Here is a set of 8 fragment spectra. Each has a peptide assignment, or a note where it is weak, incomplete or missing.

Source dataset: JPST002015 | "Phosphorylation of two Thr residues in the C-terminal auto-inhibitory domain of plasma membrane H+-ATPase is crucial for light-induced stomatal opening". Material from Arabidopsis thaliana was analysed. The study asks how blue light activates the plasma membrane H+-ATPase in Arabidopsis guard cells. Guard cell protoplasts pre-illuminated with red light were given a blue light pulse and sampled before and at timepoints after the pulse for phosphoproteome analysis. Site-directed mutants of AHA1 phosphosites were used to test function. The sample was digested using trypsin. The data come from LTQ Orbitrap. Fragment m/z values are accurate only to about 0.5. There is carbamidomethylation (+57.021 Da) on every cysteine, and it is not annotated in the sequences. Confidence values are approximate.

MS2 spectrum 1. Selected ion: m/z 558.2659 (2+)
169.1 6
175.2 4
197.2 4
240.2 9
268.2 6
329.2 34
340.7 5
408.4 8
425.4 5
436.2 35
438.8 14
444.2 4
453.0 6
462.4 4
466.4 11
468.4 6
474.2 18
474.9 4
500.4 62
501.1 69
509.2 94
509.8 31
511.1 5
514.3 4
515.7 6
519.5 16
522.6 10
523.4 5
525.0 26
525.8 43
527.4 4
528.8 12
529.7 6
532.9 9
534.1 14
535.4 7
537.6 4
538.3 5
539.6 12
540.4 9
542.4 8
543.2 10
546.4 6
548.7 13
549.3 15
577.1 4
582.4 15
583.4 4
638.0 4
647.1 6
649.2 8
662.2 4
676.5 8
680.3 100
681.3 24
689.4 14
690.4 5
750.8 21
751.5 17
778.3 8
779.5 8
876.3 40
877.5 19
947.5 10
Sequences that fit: {"APAPVPSS(+79.97)PGR": "fair, 70%", "APAPVPS(+79.97)SPGR": "speculative, 25%"}
The peaks do not settle the modification site.
Organism: Arabidopsis thaliana
Annotation (first sequence): 169.1 = b2 | 175.2 = y1 | 240.2 = b3 | 329.2 = y3 | 340.7 = y6(2+) | 425.4 = y9-H3PO4(2+) | 436.2 = b5 | 438.8 = y8(2+) | 474.2 = y9(2+) or y10-H3PO4(2+) | 509.2 = prec-H3PO4(2+) | 549.3 = prec-H2O(2+) | 582.4 = y6-H3PO4 | 583.4 = y6-H3PO4 isotope | 662.2 = y6-H2O | 680.3 = y6 | 689.4 = b8-H3PO4 | 690.4 = b8-H3PO4 isotope | 778.3 = y8-H3PO4 | 779.5 = y7 | 876.3 = y8 | 877.5 = y8 isotope | 947.5 = y9

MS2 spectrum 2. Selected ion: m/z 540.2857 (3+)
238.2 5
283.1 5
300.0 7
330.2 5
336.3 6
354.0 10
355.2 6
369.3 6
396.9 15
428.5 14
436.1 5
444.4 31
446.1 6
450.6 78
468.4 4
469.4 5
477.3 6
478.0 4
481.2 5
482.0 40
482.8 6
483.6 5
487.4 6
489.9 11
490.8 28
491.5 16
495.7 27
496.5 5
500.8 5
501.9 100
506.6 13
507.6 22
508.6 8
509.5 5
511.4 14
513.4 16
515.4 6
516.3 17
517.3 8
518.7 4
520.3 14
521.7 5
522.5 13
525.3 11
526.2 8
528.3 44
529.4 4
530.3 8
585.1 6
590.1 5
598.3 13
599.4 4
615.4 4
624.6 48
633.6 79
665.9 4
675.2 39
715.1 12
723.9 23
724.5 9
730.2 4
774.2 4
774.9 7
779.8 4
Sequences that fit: {"ATT(+79.97)PTPDKEPLLKK": "good, 85%", "ATTPT(+79.97)PDKEPLLKK": "speculative, 5%"}
The peaks do not settle the modification site.
Share of listed intensity explained: 20%
Annotation (first sequence): 354.0 = b3 | 428.5 = y7(2+) | 511.4 = b9(2+) | 598.3 = y5 | 599.4 = y5 isotope | 633.6 = y11(2+) | 675.2 = y12-H3PO4(2+) | 723.9 = y12(2+)

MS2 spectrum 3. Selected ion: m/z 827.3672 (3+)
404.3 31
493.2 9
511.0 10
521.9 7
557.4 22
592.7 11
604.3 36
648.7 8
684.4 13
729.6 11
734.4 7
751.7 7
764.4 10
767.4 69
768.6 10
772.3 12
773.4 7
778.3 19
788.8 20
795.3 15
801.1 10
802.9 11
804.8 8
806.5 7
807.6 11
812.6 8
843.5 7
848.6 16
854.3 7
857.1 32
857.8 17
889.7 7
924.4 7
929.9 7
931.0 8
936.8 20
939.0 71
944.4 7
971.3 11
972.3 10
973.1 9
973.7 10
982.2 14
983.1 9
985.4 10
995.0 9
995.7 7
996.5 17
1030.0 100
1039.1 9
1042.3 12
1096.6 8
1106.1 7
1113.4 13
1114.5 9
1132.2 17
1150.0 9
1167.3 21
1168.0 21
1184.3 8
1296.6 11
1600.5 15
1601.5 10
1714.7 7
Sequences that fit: {"TAPDGS(+79.97)PPPAAAAGDEDIYSIDAAK": "good, 95%", "T(+79.97)APDGSPPPAAAAGDEDIYSIDAAK": "speculative, 5%"}
The peaks do not settle the modification site.
Share of listed intensity explained: 66%
Annotation (first sequence): 404.3 = y4 | 521.9 = b11(2+) | 557.4 = b12(2+) | 592.7 = b13(2+) | 604.3 = y6 | 648.7 = y12(2+) | 684.4 = y13(2+) | 734.4 = b16-H2O(2+) | 751.7 = b17-H3PO4(2+) | 767.4 = y7 | 801.1 = b17(2+) | 848.6 = b18-H2O(2+) | 857.1 = b18(2+) | 889.7 = b19-H3PO4(2+) | 929.9 = b19-H2O(2+) | 936.8 = y19(2+) | 939.0 = b19(2+) | 944.4 = b11-H3PO4 | 971.3 = b10 | 982.2 = b20(2+) | 995.7 = y9 | 1030.0 = b21-H2O(2+) | 1039.1 = b21(2+) | 1042.3 = b11 | 1096.6 = b22(2+) | 1113.4 = b12 | 1114.5 = b12 isotope | 1132.2 = b23(2+) | 1167.3 = b24(2+) | 1184.3 = b13 | 1296.6 = y12 | 1600.5 = b17 | 1601.5 = b17 isotope

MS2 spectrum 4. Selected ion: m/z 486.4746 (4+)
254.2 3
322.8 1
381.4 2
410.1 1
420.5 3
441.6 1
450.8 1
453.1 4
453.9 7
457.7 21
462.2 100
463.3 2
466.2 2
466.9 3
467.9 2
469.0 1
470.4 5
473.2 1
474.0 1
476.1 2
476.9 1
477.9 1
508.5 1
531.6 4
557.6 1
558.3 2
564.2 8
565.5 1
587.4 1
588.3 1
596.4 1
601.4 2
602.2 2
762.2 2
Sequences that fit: {"RPPS(+79.97)SHSSSSHEGLIER": "tentative, 50%", "RPPSS(+79.97)HSSSSHEGLIER": "speculative, 35%", "RPPSSHS(+79.97)SSSHEGLIER": "speculative, 5%"}
The peaks do not settle the modification site.
Annotation (first sequence): 462.2 = prec-H3PO4(4+) | 564.2 = y15(3+)

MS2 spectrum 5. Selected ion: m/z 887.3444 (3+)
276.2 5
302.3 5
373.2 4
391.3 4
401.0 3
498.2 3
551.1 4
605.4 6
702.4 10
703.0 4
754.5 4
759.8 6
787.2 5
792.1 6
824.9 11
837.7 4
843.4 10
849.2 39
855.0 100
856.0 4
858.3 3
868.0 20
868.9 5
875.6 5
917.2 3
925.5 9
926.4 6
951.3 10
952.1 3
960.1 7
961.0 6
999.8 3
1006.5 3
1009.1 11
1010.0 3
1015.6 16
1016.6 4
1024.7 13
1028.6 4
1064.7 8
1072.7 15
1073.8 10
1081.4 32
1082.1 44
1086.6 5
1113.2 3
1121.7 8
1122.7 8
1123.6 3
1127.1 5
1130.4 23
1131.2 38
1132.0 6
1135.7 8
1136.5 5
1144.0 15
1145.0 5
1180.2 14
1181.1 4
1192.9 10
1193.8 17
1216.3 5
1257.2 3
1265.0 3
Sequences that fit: {"MGLVNES(+79.97)DSEDSSEHDKDVDDEK": "firm, 98%"}
Share of listed intensity explained: 55%
Annotation: 276.2 = y2 | 302.3 = b3 | 391.3 = y3 | 498.2 = b5-NH3 | 605.4 = y5 | 702.4 = y12(2+) or y6-H2O | 759.8 = y13(2+) | 849.2 = b15(2+) | 855.0 = prec-H3PO4(3+) | 868.0 = y15(2+) | 925.5 = y16(2+) | 960.1 = y17-H3PO4(2+) | 1009.1 = y17(2+) | 1024.7 = y18-H3PO4(2+) | 1028.6 = b18(2+) | 1064.7 = y18-H2O(2+) | 1081.4 = y19-H3PO4(2+) | 1086.6 = b20-H3PO4(2+) | 1121.7 = y19-H2O(2+) | 1130.4 = y19(2+) | 1135.7 = b20(2+) | 1144.0 = b21-H3PO4(2+) | 1180.2 = y20(2+) | 1192.9 = b21(2+) | 1265.0 = y22(2+)

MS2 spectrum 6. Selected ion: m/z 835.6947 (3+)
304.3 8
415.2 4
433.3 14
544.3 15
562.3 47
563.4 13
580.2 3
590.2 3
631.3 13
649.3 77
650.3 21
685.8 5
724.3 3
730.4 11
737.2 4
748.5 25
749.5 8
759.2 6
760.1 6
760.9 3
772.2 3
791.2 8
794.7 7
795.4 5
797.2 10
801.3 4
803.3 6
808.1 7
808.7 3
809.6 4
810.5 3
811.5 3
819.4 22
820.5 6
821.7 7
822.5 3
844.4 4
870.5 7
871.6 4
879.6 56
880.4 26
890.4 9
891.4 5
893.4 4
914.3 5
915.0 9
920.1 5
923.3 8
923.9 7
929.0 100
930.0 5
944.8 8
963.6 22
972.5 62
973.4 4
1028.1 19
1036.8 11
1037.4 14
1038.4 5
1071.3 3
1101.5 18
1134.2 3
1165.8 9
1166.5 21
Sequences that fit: {"S(+79.97)APTT(+79.97)PINQNAAAAFAAVSEEER": "fair, 70%", "S(+79.97)APT(+79.97)TPINQNAAAAFAAVSEEER": "speculative, 15%", "SAPT(+79.97)T(+79.97)PINQNAAAAFAAVSEEER": "speculative, 10%"}
The peaks do not settle the modification site.
Annotation (first sequence): 304.3 = y2 | 415.2 = y3-H2O | 433.3 = y3 | 562.3 = y4 | 563.4 = y4 isotope | 631.3 = y5-H2O | 649.3 = y5 | 685.8 = b14-H3PO4(2+) | 730.4 = y6-H2O or b7-H3PO4 | 748.5 = y6 | 749.5 = y6 isotope | 819.4 = y7 | 820.5 = y7 isotope | 844.4 = b8-H3PO4 | 879.6 = b17(2+) | 890.4 = y8 | 891.4 = y8 isotope | 923.3 = b19-H3PO4(2+) | 929.0 = b18(2+) | 944.8 = y18(2+) | 963.6 = b19-H2O(2+) | 972.5 = b19(2+) | 1028.1 = b20-H2O(2+) | 1036.8 = y20-H3PO4(2+) or b20(2+) | 1037.4 = y9 | 1038.4 = y9 isotope | 1101.5 = b21(2+) | 1134.2 = y21(2+) | 1166.5 = b10-H2O or b22(2+)

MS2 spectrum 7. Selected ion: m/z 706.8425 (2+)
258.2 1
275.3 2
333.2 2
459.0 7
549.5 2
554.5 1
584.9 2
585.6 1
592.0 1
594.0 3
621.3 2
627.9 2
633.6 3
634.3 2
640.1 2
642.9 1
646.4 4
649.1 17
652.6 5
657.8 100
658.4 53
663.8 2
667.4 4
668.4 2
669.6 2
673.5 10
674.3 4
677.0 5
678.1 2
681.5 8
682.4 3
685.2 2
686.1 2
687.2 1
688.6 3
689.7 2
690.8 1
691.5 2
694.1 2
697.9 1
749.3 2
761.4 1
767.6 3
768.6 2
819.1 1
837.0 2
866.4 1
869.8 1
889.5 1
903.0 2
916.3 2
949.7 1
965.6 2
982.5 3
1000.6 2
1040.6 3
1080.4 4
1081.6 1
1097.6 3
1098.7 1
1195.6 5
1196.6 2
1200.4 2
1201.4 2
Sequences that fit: {"TRS(+79.97)VKDVVDDAK": "good, 90%", "T(+79.97)RSVKDVVDDAK": "speculative, 5%"}
The peaks do not settle the modification site.
Share of listed intensity explained: 43%
Annotation (first sequence): 333.2 = y3 | 584.9 = b11-H3PO4(2+) | 646.4 = y6 | 652.6 = b5 | 657.8 = prec-H3PO4(2+) | 767.6 = b6 | 982.5 = b9-H3PO4 | 1080.4 = b9 | 1081.6 = b9 isotope | 1097.6 = b10-H3PO4 | 1098.7 = b10-H3PO4 isotope | 1195.6 = b10 | 1196.6 = b10 isotope

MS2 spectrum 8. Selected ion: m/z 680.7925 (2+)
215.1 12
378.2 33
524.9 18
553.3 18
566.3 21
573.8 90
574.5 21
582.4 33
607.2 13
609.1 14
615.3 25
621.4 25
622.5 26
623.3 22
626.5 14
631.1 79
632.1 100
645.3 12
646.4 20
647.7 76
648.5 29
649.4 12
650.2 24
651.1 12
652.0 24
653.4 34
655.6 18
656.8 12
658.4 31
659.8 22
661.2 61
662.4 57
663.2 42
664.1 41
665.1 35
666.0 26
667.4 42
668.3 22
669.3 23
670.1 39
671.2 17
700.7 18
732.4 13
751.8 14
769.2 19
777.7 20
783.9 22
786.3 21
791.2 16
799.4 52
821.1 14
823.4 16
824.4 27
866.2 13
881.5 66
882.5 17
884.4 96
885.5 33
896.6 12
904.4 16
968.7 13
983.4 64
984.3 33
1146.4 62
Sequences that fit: {"TLYVDSENS(+79.97)PR": "firm, 98%"}
Share of listed intensity explained: 32%
Annotation: 215.1 = b2 | 378.2 = b3 | 524.9 = y9-H3PO4(2+) | 553.3 = y4 | 573.8 = y9(2+) | 632.1 = prec-H3PO4(2+) | 769.2 = y6 | 786.3 = y7-H3PO4 | 866.2 = y7-H2O | 884.4 = y7 | 885.5 = y7 isotope | 904.4 = b8-H2O | 983.4 = y8 | 984.3 = y8 isotope | 1146.4 = y9